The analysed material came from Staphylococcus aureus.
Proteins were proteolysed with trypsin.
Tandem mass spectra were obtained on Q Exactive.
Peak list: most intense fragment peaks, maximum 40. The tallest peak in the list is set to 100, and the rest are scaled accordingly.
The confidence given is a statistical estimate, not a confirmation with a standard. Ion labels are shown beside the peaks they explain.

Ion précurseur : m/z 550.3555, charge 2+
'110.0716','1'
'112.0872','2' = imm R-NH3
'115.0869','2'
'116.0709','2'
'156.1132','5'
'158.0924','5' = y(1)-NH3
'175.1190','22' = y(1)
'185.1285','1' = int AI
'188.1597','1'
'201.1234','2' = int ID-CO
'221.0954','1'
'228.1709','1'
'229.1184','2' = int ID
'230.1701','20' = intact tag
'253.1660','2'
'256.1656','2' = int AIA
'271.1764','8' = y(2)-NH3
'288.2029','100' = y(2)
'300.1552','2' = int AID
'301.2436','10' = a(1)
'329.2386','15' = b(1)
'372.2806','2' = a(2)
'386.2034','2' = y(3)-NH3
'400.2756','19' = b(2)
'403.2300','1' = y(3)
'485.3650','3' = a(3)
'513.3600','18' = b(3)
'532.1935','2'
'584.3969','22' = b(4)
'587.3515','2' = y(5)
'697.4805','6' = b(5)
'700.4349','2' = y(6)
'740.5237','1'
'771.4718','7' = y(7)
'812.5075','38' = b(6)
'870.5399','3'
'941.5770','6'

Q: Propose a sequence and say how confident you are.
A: (tmt)-VAIAIDLR - 0.99